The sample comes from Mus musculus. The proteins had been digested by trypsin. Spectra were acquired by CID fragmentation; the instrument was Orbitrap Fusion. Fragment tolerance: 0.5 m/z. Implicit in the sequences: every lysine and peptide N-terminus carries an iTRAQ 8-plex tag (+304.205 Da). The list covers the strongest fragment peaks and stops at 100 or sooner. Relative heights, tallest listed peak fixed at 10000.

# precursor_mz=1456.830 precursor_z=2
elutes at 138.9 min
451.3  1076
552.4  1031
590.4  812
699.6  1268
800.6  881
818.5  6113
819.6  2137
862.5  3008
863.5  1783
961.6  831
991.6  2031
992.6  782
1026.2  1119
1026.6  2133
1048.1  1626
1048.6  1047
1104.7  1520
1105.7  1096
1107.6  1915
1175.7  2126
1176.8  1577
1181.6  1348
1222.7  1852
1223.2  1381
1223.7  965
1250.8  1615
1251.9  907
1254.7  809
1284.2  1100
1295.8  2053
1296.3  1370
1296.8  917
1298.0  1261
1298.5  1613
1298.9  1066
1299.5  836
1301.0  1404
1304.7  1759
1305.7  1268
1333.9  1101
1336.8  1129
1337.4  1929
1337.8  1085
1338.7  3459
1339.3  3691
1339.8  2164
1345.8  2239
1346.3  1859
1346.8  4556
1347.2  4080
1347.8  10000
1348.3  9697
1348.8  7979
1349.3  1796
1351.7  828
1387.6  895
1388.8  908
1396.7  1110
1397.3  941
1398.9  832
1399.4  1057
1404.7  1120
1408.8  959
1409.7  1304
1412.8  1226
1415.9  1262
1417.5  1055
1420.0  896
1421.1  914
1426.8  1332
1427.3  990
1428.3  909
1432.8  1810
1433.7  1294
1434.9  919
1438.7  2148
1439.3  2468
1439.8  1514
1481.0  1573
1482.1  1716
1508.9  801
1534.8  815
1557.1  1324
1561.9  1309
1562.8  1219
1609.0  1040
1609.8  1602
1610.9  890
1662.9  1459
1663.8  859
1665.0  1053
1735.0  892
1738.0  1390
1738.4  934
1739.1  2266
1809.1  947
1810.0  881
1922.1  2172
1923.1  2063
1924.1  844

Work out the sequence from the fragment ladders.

Neutral mass 2911.645 Da (precursor m/z 1456.830, 2+).

Starting from water plus a proton (19.018), the y series reads from the C-terminus:
y1 451.3: +432.3 = K(+304.21)
y2 552.4: +101.1 = T
y3 699.6: +147.2 = F
y4 862.5: +162.9 = Y
y5 991.6: +129.1 = E
y6 1104.7: +113.1 = L/I
y7 1175.7: +71.0 = A
y8 1304.7: +129.0 = E
y9 1432.8: +128.1 = Q
y10 1561.9: +129.1 = E
y11 1662.9: +101.0 = T
From the last y ion to the whole peptide (MH+): 1249.8 = a gap that this step does not resolve

Reading from the N-terminal end, the b series starts at a proton (1.007):
b? 590.4: +589.4 = a gap that could be E + R, or V + W, after taking off the terminal +304.21
b? 818.5: +228.1 = a gap that could be D + L/I, or E + V, or M + P, or N + N
b? 1250.8: +432.3 = K(+304.21)
b? 1481.0: +230.2 = a gap that could be D + D, or E + T, or M + V
b? 1609.0: +128.0 = Q
b? 1738.0: +129.0 = E
b? 1809.1: +71.1 = A
b? 1922.1: +113.0 = L/I

Result: (589.4 Da)(228.1 Da)KTEQEALEYFTK, incomplete where a mass is shown. Each L may be isoleucine.

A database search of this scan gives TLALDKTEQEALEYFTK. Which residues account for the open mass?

[iTRAQ8plex]-TLA weighs 589.374, for the gap of 589.4.
LD weighs 228.111, for the gap of 228.1.
Its calculated mass is 2911.631 Da, and the precursor gives 2911.645.

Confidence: 0.99
Labelled peaks:
| m/z | ion |
|---|---|
| 451.3 | y1+ |
| 552.4 | y2+ |
| 590.4 | b3+ |
| 699.6 | y3+ |
| 800.6 | b5-H2O+ |
| 818.5 | b5+ |
| 819.6 | b5+ iso1 |
| 862.5 | y4+ |
| 863.5 | y4+ iso1 |
| 991.6 | y5+ |
| 992.6 | y5+ iso1 |
| 1048.1 | y12++ |
| 1104.7 | y6+ |
| 1105.7 | y6+ iso1 |
| 1175.7 | y7+ |
| 1176.8 | y7+ iso1 |
| 1250.8 | b6+ |
| 1251.9 | b6+ iso1 |
| 1304.7 | y8+ |
| 1305.7 | y8+ iso1 |
| 1333.9 | b7-H2O+ |
| 1432.8 | y9+ |
| 1433.7 | y9+ iso1 |
| 1481.0 | b8+ |
| 1482.1 | b8+ iso1 |
| 1561.9 | y10+ |
| 1562.8 | y10+ iso1 |
| 1609.0 | b9+ |
| 1662.9 | y11+ |
| 1663.8 | y11+ iso1 |
| 1738.0 | b10+ |
| 1809.1 | b11+ |
| 1810.0 | b11+ iso1 |
| 1922.1 | b12+ |
| 1923.1 | b12+ iso1 |